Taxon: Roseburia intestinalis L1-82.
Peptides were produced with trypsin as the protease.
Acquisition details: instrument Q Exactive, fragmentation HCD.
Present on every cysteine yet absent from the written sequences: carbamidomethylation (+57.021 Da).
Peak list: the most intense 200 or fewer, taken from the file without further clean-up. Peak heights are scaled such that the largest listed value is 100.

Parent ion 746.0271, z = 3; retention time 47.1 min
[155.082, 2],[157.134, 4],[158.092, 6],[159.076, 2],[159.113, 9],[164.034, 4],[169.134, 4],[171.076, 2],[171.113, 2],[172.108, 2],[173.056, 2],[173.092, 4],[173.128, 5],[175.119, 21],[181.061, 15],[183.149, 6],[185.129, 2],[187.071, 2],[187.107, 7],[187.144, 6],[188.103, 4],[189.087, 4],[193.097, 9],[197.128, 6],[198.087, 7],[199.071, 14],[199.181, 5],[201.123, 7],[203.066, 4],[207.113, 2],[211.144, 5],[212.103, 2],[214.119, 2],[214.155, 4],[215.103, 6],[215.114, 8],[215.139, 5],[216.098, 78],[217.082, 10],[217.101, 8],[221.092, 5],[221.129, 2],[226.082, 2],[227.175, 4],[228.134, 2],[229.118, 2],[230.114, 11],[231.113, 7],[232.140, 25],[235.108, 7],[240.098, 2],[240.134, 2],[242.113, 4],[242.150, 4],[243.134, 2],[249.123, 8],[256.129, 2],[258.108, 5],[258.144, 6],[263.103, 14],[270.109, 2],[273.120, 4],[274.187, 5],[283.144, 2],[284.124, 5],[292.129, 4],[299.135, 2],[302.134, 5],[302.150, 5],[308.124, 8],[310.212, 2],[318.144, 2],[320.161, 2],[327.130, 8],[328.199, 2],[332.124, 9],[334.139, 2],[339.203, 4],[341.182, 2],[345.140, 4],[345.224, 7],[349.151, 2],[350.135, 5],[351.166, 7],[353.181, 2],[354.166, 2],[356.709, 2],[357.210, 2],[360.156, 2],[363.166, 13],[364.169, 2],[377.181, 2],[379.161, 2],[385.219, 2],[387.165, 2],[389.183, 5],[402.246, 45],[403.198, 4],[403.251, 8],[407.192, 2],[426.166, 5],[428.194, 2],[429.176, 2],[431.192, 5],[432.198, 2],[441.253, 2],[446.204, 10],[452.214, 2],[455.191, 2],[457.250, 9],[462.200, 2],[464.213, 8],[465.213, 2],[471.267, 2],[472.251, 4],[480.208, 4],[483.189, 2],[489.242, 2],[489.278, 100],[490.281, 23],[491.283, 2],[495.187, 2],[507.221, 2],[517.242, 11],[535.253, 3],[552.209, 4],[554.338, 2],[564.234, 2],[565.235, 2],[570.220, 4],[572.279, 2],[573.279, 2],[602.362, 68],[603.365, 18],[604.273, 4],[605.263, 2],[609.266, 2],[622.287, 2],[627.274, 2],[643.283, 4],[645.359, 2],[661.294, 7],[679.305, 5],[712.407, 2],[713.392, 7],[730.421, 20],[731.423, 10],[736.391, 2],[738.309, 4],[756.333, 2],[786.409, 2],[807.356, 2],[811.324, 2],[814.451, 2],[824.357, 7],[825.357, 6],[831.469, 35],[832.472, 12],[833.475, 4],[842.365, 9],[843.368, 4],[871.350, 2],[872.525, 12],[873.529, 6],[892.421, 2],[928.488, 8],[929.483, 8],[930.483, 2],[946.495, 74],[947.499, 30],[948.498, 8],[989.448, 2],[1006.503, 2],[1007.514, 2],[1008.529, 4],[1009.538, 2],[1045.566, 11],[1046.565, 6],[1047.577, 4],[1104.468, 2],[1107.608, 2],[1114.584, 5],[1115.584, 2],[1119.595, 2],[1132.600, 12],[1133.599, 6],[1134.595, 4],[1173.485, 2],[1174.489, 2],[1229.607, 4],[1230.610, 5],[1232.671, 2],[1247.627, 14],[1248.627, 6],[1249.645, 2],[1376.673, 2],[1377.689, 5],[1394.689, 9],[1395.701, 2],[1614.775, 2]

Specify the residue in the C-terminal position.
That is arginine (R).

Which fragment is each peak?
y1 +R 175.119 | y2 +G 232.140 | y3 +L 345.224 | y4 +G 402.246 | y5 +S 489.278 | y6 +I 602.362 | y7 +Q 730.421 | y8 +T 831.469 | y9 +D 946.495 | y10 +V 1045.566 | y11 +S 1132.600 | y12 +D 1247.627 | y13 +F 1394.689 | y15 +GY 1614.775 | b2 +SQ 216.098 | b3 +F 363.166 | b4 +T 464.213 | b5 +A 535.253 | b6 +S 622.287 | b7 +G 679.305 | b8 +Y 842.365 | b10 +FD 1104.468 | y1-17 158.092 | y2-17 215.114 | y3-17 328.199 | y4-17 385.219 | y5-18 471.267 | y5-17 472.251 | y7-18 712.407 | y7-17 713.392 | y7-18^2+ 356.709 | y9-18 928.488 | y11-18 1114.584 | y12-18 1229.607 | y13-18 1376.673 | b2-18 198.087 | b2-17 199.071 | b4-18 446.204 | b5-18 517.242 | b6-18 604.273 | b7-18 661.294 | b8-18 824.357 | b11-18 1173.485 | a2 188.103 | internal TA-18 155.082 | internal AS 159.076 | internal SV-28 159.113 | internal GL 171.113 | internal TA 173.092 | internal IS-28 173.128 | internal SV 187.107 | internal DT-28 189.087 | internal GY-28 193.097 | internal IS 201.123 | internal DS 203.066 | internal TQ-18 212.103 | internal QI-28 214.155 | internal VD 215.103 | internal DT 217.082 | internal GY 221.092 | internal FT-28 221.129 | internal GLG 228.134 | internal TQ 230.114 | internal FT-18 231.113 | internal FD-28 235.108 | internal ISG-18 240.134 | internal QI 242.150 | internal FT 249.123 | internal ISG 258.144 | internal FD 263.103 | internal DSV-18 284.124 | internal DSV 302.134 | internal FTA-18 302.150 | internal SGY 308.124 | internal FTA 320.161 | internal DTQ-18 327.130 | internal FDS-18 332.124 | internal DTQ 345.140 | internal FDS 350.135 | internal QFT 377.181 | internal ASGY 379.161 | internal FTAS 407.192 | internal YFD 426.166 | internal SGYF 455.191 | internal GYFD 483.189 | b2 isotope 217.101 | b3 isotope 364.169 | y4 isotope 403.251 | b4 isotope 465.213 | y5 isotope 490.281 | y5 2nd isotope 491.283 | y6 isotope 603.365 | y7 isotope 731.423 | b8-18 isotope 825.357 | y8 isotope 832.472 | y8 2nd isotope 833.475 | b8 isotope 843.368 | y9-18 isotope 929.483 | y9-18 2nd isotope 930.483 | y9 isotope 947.499 | y9 2nd isotope 948.498 | y10 isotope 1046.565 | y10 2nd isotope 1047.577 | y11-18 isotope 1115.584 | y11 isotope 1133.599 | y11 2nd isotope 1134.595 | b11-18 isotope 1174.489 | y12-18 isotope 1230.610 | y12 isotope 1248.627 | y13 isotope 1395.701

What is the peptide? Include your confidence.
SQFTASGYFDSVDTQISGLGR
Match confidence: 99%
Close rivals: none close

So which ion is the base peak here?
The signal at m/z 489.278 is annotated y5: the last 5 residues (SGLGR), charge 1+.

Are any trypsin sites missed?
None were missed.

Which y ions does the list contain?
y1, y2, y3, y4, y5, y6, y7, y8, y9, y10, y11, y12, y13 and y15.